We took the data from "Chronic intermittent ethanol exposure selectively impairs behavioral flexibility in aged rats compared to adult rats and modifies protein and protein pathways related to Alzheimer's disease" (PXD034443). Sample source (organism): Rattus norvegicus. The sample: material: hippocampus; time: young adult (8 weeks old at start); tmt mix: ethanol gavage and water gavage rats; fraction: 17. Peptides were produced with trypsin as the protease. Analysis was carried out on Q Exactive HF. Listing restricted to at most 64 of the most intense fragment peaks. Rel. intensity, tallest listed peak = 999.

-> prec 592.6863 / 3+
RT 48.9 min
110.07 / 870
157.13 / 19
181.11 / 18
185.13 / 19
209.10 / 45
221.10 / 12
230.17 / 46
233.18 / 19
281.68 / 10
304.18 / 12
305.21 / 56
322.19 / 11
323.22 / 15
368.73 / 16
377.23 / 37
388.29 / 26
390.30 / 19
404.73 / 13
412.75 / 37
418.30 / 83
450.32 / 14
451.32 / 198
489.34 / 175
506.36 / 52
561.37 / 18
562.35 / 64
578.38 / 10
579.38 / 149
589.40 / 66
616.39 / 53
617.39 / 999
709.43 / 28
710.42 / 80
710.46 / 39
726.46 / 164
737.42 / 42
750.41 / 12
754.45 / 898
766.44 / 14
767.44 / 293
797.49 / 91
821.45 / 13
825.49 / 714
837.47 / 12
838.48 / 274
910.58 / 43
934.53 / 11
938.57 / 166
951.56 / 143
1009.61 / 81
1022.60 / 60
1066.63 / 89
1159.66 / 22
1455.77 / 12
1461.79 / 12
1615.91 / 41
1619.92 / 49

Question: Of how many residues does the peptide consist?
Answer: Residue count: 11.

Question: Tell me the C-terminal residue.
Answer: Lysine (K).

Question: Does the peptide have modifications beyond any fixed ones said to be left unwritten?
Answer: Yes. Modification entry: a TMTpro tag on the N-terminus and a TMTpro tag on K11.

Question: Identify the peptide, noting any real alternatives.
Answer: {"[TMTpro]-LAQHALAGMQK[TMTpro]": 0.99}

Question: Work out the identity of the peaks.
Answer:
110.07,immonium H
157.13,AL-CO internal
181.11,HA-CO internal
185.13,AL internal
209.10,HA internal
281.68,y(2)-NH3++
305.21,cleaved tag
322.19,HAL internal
368.73,b(4)-H2O++
390.30,a(1)+
404.73,b(5)-NH3++
418.30,b(1)+
451.32,y(1)+
489.34,b(2)+
561.37,y(2)-H2O+
562.35,y(2)-NH3+
579.38,y(2)+
589.40,a(3)+
617.39,b(3)+
710.42,y(3)+
726.46,a(4)+
737.42,b(4)-NH3+
750.41,y(4)-NH3+
754.45,b(4)+
767.44,y(4)+
797.49,a(5)+
821.45,y(5)-NH3+
825.49,b(5)+
838.48,y(5)+
910.58,a(6)+
934.53,y(6)-NH3+
938.57,b(6)+
951.56,y(6)+
1009.61,b(7)+
1022.60,y(7)+
1066.63,b(8)+
1159.66,y(8)+

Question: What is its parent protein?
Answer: ARFGEF family member 3 (Arfgef3, A0A8I5ZMK5), residues 64 to 74.